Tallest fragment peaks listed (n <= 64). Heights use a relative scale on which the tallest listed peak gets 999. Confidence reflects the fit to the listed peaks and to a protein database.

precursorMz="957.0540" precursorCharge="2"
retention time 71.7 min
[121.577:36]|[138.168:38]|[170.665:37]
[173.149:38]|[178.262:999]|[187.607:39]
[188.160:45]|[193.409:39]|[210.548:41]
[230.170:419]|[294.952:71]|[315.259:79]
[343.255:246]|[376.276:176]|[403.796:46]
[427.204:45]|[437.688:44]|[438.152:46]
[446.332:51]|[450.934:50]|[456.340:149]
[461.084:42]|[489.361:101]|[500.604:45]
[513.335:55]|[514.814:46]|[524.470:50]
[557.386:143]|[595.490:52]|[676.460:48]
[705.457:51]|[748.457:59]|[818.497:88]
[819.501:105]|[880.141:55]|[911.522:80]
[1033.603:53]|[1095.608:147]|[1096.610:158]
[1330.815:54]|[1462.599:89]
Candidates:
* [TMT6plex]-LLTFNPSYC[Carbamidomethyl]VLK[TMT6plex] (high)
PTMs: a TMT 6/10/11-plex tag on the N-terminus, carbamidomethylation on C9 and a TMT 6/10/11-plex tag on K12 | Molecular formula: C84[13C]8H147N17[15N]2O22S | Mass error: +1.9 ppm | Share of listed intensity explained: 43% | Bonds covered: 8 of 11 | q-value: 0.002 | Measured neutral mass: 1912.093 Da | Residues the ladder does not order: F4-N5, P6-S7, C9-V10
Explained peaks:
cleaved tag: 230.170
b1: 343.255
y1: 376.276
y7 iso1: 1096.610
b2: 456.340
y7: 1095.608
b3: 557.386
y2: 489.361
b5: 818.497
y5: 911.522
a1: 315.259
y4: 748.457

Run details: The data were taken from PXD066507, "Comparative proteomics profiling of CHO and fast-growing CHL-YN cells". The specimen is from Cricetulus griseus. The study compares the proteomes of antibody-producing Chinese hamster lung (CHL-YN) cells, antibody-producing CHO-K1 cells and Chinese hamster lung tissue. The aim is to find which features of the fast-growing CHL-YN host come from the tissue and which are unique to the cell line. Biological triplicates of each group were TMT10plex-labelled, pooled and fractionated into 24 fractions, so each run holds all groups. Conditions of this sample: tmt channels: CHO-K1-IgG cells, CHL-YN-IgG cells, lung tissue (triplicates); fraction: 23. Proteins were digested with trypsin. Acquired on Orbitrap Fusion Lumos with HCD.